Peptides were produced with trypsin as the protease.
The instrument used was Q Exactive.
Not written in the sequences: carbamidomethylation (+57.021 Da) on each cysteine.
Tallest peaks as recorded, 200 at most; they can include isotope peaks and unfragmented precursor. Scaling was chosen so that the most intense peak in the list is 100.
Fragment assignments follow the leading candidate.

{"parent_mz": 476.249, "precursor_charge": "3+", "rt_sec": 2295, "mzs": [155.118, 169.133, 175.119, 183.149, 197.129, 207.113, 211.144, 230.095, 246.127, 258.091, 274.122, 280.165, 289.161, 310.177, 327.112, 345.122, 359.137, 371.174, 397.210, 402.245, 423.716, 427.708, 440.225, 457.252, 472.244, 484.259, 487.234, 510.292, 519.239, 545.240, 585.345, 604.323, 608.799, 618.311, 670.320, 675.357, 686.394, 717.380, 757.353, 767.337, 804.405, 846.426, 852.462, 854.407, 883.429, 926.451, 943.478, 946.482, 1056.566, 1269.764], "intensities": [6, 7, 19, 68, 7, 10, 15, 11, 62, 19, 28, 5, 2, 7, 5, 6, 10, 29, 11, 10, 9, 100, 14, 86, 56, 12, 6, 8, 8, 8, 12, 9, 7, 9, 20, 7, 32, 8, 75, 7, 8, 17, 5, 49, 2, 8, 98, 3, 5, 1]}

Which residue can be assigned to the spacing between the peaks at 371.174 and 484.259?
Between the peaks lies a gap of 113.085, matching leucine or isoleucine (L/I), for which the residue mass is 113.084.

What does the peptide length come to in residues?
Number of residues: 12.

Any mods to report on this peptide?
None to report.

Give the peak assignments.
y1 = 175.119 | y2 = 289.161 | y4 = 457.252 | y5 = 585.345 | y6 = 686.394 | y7 = 846.426 | y7(2+) = 423.716 | y8 = 943.478 | y8(2+) = 472.244 | y9 = 1056.566 | y10(2+) = 608.799 | b2 = 211.144 | b3 = 371.174 | b4 = 484.259 | y4-NH3 = 440.225 | y8-NH3 = 926.451 | a2 = 183.149 | int(PC-CO) = 230.095 | int(IC-CO) = 246.127 | int(PC) = 258.091 | int(IC) = 274.122 | int(PCT) = 359.137 | int(PCTK) = 487.234

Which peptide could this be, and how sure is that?
1. PICLPCTKPANR	0.99

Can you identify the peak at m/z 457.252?
The peak at m/z 457.252 is assigned to y4, which represents the last 4 residues (PANR), charge 1+.

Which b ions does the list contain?
b2, b3 and b4.

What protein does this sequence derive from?
C3/C5 convertase (si:ch1073-280e3.1, A0A1S3NRD5), residues 633 to 644.

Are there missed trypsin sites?
Zero missed sites.